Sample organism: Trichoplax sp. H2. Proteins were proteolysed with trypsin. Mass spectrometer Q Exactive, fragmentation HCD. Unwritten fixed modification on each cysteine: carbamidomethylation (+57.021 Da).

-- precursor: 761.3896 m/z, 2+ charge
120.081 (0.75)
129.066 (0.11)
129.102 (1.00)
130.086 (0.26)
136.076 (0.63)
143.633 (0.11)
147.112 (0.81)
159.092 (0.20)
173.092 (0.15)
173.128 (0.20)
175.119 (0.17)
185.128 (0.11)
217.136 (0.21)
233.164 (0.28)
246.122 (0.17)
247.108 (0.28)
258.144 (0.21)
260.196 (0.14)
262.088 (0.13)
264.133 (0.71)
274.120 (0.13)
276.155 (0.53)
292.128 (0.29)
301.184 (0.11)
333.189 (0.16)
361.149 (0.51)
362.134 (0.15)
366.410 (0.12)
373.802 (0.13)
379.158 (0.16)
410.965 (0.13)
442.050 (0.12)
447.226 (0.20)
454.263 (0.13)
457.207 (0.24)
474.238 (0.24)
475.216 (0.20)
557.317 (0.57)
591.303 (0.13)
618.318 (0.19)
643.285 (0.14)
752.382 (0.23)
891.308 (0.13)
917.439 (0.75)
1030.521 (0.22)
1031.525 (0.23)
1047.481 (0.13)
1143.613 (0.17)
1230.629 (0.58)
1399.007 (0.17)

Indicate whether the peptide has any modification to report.
No, none.

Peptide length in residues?
Length: 13 residues.

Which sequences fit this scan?
QYSIIGNQGDIWK [confident, 99%]

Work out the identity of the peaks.
147.11 y(1)+ +K; 333.19 y(2)+ +W; 618.32 y(5)+ +GDI; 917.44 y(8)+ +GNQ; 1030.52 y(9)+ +I; 1143.61 y(10)+ +I; 1230.63 y(11)+ +S; 292.13 b(2)+ +QY; 379.16 b(3)+ +S; 129.10 y(1)-H2O+; 130.09 y(1)-NH3+; 274.12 b(2)-H2O+; 361.15 b(3)-H2O+; 362.13 b(3)-NH3+; 474.24 b(4)-H2O+; 475.22 b(4)-NH3+; 264.13 a(2)+; 752.38 p-H2O++; 136.08 immonium Y; 159.09 immonium W; 1031.53 y(9)+ isotope

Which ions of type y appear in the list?
y1, y2, y5, y8, y9, y10 and y11.

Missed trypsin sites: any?
No.

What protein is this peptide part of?
MAM domain-containing protein (TRIADDRAFT_64188, B3S5U0, Trichoplax adhaerens), residues 1782 to 1794.